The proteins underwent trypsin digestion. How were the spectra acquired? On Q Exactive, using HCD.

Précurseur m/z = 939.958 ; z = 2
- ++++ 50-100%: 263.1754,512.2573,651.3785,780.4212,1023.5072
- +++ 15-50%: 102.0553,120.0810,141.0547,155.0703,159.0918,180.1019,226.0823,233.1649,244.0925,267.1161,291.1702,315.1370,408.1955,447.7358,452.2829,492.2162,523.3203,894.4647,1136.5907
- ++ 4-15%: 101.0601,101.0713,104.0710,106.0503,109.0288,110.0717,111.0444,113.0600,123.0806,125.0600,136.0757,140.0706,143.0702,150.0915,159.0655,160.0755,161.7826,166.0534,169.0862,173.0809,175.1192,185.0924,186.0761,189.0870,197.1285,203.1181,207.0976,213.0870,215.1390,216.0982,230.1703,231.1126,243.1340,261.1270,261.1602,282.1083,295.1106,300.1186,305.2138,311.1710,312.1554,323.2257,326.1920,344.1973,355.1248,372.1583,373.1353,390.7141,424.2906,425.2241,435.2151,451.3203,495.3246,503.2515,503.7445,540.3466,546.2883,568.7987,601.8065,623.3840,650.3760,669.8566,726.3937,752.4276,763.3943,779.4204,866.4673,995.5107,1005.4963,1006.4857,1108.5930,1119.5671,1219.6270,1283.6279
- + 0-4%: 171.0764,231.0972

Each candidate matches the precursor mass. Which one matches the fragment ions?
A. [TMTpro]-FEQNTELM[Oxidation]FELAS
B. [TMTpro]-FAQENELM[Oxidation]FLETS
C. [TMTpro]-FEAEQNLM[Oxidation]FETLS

Chosen: B ([TMTpro]-FAQENELM[Oxidation]FLETS). In terms of matched b and y ions, the counts are 2 for A, 10 for B and 5 for C.

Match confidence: almost certain
Marked peaks: Q immonium = 101.0713; E immonium = 102.0553; y1 = 106.0503; F immonium = 120.0810; y2-H2O = 189.0870; y2 = 207.0976; cleaved tag = 305.2138; int ENE-H2O = 355.1248; int ENE = 373.1353; int LM[Oxidation]F = 408.1955; a1 = 424.2906; b1 = 452.2829; a2 = 495.3246; b2 = 523.3203; a3 = 623.3840; b3 = 651.3785; a4 = 752.4276; b4-NH3 = 763.3943; b4 = 780.4212; a5 = 866.4673; b5 = 894.4647; a6 = 995.5107; b6-H2O = 1005.4963; b6-NH3 = 1006.4857; b6 = 1023.5072; a7 = 1108.5930; b7-NH3 = 1119.5671; b7 = 1136.5907; b8-CH4SO = 1219.6270; b8 = 1283.6279